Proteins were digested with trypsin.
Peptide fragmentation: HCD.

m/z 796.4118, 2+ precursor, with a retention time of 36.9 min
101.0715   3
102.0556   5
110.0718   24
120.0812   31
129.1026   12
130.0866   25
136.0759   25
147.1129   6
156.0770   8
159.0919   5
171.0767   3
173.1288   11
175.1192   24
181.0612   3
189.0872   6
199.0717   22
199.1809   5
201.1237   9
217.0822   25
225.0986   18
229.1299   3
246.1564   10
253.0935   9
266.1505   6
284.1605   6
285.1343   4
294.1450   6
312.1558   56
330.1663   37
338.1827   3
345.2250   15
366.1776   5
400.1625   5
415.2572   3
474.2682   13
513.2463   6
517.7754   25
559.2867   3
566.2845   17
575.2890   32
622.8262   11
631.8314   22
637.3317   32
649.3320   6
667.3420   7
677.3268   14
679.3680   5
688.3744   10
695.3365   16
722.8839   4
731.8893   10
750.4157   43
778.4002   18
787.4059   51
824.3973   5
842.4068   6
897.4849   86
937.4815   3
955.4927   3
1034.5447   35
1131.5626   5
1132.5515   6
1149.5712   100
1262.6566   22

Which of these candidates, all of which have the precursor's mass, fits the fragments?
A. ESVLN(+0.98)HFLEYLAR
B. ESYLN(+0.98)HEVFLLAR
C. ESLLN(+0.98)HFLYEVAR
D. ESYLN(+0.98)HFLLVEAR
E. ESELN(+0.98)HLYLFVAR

Choice C, ESLLN(+0.98)HFLYEVAR. Matched ions (b and y): 5 for A, 5 for B, 20 for C, 6 for D and 6 for E.

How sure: firm, 99%
Interpreted peaks:
175.1192	y1
246.1564	y2
345.2250	y3
474.2682	y4
637.3317	y5
750.4157	y6
897.4849	y7
1034.5447	y8
517.7754	y8^2+
1149.5712	y9
575.2890	y9^2+
1262.6566	y10
631.8314	y10^2+
688.3744	y11^2+
731.8893	y12^2+
217.0822	b2
330.1663	b3
695.3365	b6
842.4068	b7
955.4927	b8
229.1299	y2-17
1131.5626	y9-18
1132.5515	y9-17
566.2845	y9-18^2+
622.8262	y10-18^2+
679.3680	y11-18^2+
722.8839	y12-18^2+
199.0717	b2-18
312.1558	b3-18
677.3268	b6-18
824.3973	b7-18
937.4815	b8-18
102.0556	a1
189.0872	a2
667.3420	a6
787.4059	prec-18^2+
173.1288	int(SL-28)
201.1237	int(SL)
225.0986	int(N(+0.98)H-28)
253.0935	int(N(+0.98)H)
285.1343	int(HF)
366.1776	int(LN(+0.98)H)
400.1625	int(N(+0.98)HF)
513.2463	int(LN(+0.98)HF)
110.0718	immonium H
120.0812	immonium F
136.0759	immonium Y